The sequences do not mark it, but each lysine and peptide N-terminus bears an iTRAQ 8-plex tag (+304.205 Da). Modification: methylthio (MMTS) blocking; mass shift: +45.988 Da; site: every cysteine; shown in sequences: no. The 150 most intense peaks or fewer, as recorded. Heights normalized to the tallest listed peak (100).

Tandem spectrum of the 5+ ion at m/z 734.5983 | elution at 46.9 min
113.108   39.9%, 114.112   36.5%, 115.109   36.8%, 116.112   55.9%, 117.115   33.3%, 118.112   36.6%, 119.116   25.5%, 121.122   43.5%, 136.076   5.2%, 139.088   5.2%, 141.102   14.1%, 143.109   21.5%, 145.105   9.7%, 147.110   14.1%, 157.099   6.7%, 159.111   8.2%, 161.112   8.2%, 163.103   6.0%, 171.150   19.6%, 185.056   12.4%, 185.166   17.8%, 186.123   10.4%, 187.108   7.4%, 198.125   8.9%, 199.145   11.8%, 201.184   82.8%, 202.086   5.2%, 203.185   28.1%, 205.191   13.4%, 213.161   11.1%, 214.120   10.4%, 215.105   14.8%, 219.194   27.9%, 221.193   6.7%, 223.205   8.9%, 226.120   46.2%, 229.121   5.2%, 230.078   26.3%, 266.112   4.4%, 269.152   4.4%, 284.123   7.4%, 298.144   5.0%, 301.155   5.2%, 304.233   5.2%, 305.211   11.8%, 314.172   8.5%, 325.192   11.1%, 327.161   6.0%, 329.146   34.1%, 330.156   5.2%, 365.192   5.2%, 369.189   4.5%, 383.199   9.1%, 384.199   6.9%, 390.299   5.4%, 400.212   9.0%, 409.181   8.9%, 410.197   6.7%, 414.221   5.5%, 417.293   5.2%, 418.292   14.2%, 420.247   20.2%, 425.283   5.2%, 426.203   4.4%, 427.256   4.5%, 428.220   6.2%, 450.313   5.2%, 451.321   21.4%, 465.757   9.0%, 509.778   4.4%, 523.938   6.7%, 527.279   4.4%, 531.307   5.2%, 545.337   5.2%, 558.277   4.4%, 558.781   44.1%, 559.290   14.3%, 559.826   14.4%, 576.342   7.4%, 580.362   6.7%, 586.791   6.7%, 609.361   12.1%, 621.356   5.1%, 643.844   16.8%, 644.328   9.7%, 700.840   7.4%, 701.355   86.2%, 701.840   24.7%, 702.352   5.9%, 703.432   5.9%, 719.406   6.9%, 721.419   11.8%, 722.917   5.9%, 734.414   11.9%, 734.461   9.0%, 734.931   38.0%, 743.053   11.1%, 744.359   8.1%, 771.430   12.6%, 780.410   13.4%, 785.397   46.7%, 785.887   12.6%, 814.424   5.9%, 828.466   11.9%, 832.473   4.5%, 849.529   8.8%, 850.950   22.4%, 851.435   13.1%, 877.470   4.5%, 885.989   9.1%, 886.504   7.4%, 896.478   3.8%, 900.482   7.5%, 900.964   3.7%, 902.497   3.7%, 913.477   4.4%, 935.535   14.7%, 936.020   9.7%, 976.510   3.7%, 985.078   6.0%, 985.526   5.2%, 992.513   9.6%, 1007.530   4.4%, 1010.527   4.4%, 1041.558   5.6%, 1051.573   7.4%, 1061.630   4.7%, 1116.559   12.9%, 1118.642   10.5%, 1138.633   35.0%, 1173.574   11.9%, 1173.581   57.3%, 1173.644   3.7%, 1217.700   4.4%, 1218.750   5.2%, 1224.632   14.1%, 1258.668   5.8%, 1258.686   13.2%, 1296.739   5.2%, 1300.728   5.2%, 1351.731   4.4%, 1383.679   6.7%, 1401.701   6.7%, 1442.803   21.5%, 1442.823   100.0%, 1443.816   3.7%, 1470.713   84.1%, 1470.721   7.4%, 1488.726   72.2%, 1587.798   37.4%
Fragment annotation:
451.321 y1 +K
580.362 y2 +E
425.283 y4^2+ +RL
1061.630 y6 +PD
1118.642 y7 +G
559.826 y7^2+
1217.700 y8 +V
609.361 y8^2+
1442.823 y10 +PQ
828.466 y12^2+ +NV
885.989 y13^2+ +D
935.535 y14^2+ +V
420.247 b1 +D
576.342 b2 +R
465.757 b5^2+ +PQE
1116.559 b7 +AD
558.781 b7^2+
1173.581 b8 +G
643.844 b9^2+ +I
1401.701 b10 +D
701.355 b10^2+
1488.726 b11 +S
1587.798 b12 +V
850.950 b13^2+ +I
900.482 b14^2+ +V
1007.530 b16^2+ +VD
877.470 y13-17^2+
913.477 b5-17
1383.679 b10-18
1470.713 b11-18
785.397 b12-18^2+
785.887 b12-17^2+
157.099 int. VG
171.150 int. VV-28
185.166 int. VI-28
186.123 int. NV-28
187.108 int. SV
198.125 int. PQ-28
199.145 int. VV
213.161 int. VI
214.120 int. NV
215.105 int. VD
226.120 int. PQ
229.121 int. ID
230.078 int. DN
314.172 int. VVD
329.146 int. QEA
369.189 int. PDR
427.256 int. IVVD
305.211 intact tag
113.108 tag reporter
114.112 tag reporter
115.109 tag reporter
116.112 tag reporter
117.115 tag reporter
118.112 tag reporter
119.116 tag reporter
121.122 tag reporter
1443.816 y10 iso1
Putative peptide: DRPQEADGIDSVIVVDNVPQVGPDRLEK 99%
PTMs: only the fixed ones
Calculated monoisotopic mass: 3667.9631 Da
Error: -2.2 ppm
Explained intensity: 60%
Bond coverage: 20 of 27
Taxon: Homo sapiens
Measured neutral mass: 3667.955 Da
Stretches of unproven order: P3-E5, A6-D7, N17-V18, P19-Q20, P23-D24, R25-L26

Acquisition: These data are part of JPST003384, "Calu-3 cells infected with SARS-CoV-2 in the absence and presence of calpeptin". Species of origin: Homo sapiens. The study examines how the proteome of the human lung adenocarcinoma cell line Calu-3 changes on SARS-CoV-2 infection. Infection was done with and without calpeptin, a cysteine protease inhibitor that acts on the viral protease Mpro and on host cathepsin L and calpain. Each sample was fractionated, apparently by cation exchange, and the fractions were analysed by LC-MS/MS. Recorded for this sample: strain: Calu-3; material: cells. Proteins were cut into peptides with trypsin. Source instrument: TripleTOF 5600.